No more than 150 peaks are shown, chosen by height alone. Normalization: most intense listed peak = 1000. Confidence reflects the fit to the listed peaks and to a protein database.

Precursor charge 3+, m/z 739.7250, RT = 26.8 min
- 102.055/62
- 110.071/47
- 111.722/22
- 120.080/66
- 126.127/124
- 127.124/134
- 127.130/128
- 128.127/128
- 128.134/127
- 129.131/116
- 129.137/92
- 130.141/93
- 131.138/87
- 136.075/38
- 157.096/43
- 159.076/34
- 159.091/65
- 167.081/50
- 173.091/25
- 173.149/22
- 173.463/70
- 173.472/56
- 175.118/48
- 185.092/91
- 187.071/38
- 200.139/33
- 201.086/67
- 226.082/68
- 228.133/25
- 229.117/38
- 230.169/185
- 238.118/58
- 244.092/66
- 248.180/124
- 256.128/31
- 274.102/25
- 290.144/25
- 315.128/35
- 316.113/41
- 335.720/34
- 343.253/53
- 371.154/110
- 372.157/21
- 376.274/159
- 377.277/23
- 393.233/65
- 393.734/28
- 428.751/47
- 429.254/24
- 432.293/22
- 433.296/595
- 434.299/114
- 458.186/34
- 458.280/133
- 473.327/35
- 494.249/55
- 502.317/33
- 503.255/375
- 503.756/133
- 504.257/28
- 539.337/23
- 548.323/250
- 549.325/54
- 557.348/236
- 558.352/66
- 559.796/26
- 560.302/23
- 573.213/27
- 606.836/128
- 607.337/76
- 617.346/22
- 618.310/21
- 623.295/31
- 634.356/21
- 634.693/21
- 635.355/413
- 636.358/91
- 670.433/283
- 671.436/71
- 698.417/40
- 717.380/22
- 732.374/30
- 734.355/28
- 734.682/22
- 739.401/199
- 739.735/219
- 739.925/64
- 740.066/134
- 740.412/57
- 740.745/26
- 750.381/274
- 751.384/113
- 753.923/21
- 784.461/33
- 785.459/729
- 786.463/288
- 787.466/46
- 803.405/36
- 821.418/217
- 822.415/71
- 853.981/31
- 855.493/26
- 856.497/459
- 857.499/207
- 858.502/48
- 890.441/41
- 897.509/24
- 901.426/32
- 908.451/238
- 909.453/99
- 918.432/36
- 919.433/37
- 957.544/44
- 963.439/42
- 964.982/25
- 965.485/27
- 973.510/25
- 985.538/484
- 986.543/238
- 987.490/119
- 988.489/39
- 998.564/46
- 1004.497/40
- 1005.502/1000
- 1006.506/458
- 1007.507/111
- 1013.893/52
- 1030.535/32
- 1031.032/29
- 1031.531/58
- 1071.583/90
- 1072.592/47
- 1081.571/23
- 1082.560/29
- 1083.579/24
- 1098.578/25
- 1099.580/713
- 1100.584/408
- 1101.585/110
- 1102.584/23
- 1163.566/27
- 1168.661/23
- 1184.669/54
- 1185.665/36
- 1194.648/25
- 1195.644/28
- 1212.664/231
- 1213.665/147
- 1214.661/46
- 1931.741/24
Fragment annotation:
- 376.274: y1 +K[TMT6plex]
- 433.296: y2 +G
- 548.323: y3 +N[Deamidated]
- 635.355: y4 +S
- 750.381: y5 +D
- 821.418: y6 +A
- 908.451: y7 +S
- 1005.502: y8 +P
- 503.255: y8++
- 559.796: y9++ +L
- 343.253: b1 +[TMT6plex]-I
- 458.280: b2 +D
- 557.348: b3 +V
- 670.433: b4 +L
- 785.459: b5 +D
- 856.497: b6 +A
- 985.538: b7 +E
- 1099.580: b8 +N
- 1212.664: b9 +L
- 617.346: y4-H2O
- 732.374: y5-H2O
- 803.405: y6-H2O
- 890.441: y7-H2O
- 987.490: y8-H2O
- 494.249: y8-H2O++
- 539.337: b3-H2O
- 1081.571: b8-H2O
- 1082.560: b8-NH3
- 1194.648: b9-H2O
- 1195.644: b9-NH3
- 957.544: a7
- 1071.583: a8
- 1184.669: a9
- 157.096: int(PS-CO)
- 159.076: int(SA)
- 167.081: int(PS-H2O)
- 173.091: int(AE-CO)
- 185.092: int(PS)
- 187.071: int(DA)
- 200.139: int(NL-CO)
- 201.086: int(AE)
- 226.082: int(EN-H2O)
- 228.133: int(NL)
- 229.117: int(LD)
- 238.118: int(PSA-H2O)
- 244.092: int(EN)
- 256.128: int(PSA)
- 274.102: int(SAD)
- 315.128: int(AEN)
- 316.113: int(DAE)
- 371.154: int(PSAD)
- 458.186: int(PSADS)
- 573.213: int(PSADSN[Deamidated])
- 102.055: Imm-E
- 230.169: cleaved tag
- 126.127: reporter
- 127.124: reporter
- 127.130: reporter
- 128.127: reporter
- 128.134: reporter
- 129.131: reporter
- 129.137: reporter
- 130.141: reporter
- 131.138: reporter
- 372.157: int(PSAD) isotope
- 377.277: y1 isotope
- 434.299: y2 isotope
- 503.756: y8++ isotope
- 504.257: y8++ 2nd isotope
- 549.325: y3 isotope
- 558.352: b3 isotope
- 560.302: y9++ isotope
- 636.358: y4 isotope
- 671.436: b4 isotope
- 751.384: y5 isotope
- 786.463: b5 isotope
- 787.466: b5 2nd isotope
- 822.415: y6 isotope
- 857.499: b6 isotope
- 858.502: b6 2nd isotope
- 909.453: y7 isotope
- 986.543: b7 isotope
- 988.489: y8-H2O isotope
- 1006.506: y8 isotope
- 1007.507: y8 2nd isotope
- 1072.592: a8 isotope
- 1100.584: b8 isotope
- 1101.585: b8 2nd isotope
- 1102.584: b8 3rd isotope
- 1185.665: a9 isotope
- 1213.665: b9 isotope
- 1214.661: b9 2nd isotope
Candidates, best first:
#1 [TMT6plex]-IDVLDAENLPSADSN[Deamidated]GK[TMT6plex] (99%)
Calculated mass: 2216.1578 Da
Precursor mass error: -2.1 ppm
Intensity explained: 83%
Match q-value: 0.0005
Protein: Putative lipid-binding protein (CTHT_0056130, G0SC68)
Protein positions: 1099-1115
Taxon: Chaetomium thermophilum

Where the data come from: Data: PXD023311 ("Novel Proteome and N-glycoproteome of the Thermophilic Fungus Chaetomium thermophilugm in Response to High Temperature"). The origin of the sample is Thermochaetoides thermophila. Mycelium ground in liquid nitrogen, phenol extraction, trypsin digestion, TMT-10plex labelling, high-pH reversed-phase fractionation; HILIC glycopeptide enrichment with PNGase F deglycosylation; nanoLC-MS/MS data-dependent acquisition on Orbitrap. Sample conditions: strain: CGMCC 3.17990; material: mycelium; medium: CCM medium; time: 3 days growth; temperature: 30, 50 and 55 °C mixed in one TMT set; fraction: 5. Proteolysis: trypsin. Fragmentation was carried out by HCD, with Q Exactive Plus as the instrument.